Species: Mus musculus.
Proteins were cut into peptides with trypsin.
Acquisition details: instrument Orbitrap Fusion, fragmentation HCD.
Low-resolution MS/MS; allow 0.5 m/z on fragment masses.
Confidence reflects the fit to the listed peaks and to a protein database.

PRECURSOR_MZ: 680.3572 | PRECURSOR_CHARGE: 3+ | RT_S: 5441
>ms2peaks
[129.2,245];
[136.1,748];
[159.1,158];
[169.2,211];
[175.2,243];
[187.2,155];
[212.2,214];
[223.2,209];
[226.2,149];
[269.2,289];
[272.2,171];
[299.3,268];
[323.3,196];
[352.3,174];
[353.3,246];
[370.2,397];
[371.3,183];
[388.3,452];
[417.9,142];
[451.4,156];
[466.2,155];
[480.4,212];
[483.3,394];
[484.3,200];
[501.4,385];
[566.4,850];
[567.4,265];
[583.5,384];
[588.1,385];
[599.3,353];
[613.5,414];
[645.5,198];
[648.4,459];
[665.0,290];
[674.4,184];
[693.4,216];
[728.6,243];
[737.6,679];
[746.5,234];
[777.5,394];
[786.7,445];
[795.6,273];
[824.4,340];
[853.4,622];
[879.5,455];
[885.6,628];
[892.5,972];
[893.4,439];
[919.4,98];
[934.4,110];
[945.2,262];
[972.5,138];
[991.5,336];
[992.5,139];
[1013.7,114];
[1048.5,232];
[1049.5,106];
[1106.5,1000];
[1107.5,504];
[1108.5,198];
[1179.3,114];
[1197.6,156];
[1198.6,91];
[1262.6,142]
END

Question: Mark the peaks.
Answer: 175.2 = y1 +R; 388.3 = y3 +NV; 501.4 = y4 +I; 648.4 = y5 +F; 892.5 = y7 +DE; 991.5 = y8 +V; 1106.5 = y9 +D; 737.6 = y13(2+); 786.7 = y14(2+) +V; 299.3 = b3 +QGL; 370.2 = b4 +A; 566.4 = b6 +PV; 417.9 = b9(2+) +PNG; 1048.5 = b11 +VD; 483.3 = y4-H2O; 728.6 = y13-H2O(2+); 352.3 = b4-H2O; 353.3 = b4-NH3; 777.5 = y6 or b8; 1262.6 = y11 or b13; 674.4 = p-H2O(3+); 567.4 = b6 isotope; 893.4 = y7 isotope; 992.5 = y8 isotope; 1049.5 = b11 isotope; 1107.5 = y9 isotope

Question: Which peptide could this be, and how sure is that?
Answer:
1) QGLAPVPNGVDVDEFINVR (prob. 0.99)

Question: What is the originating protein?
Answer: Cadherin-8 (Cdh8, P97291), residues 710 to 728.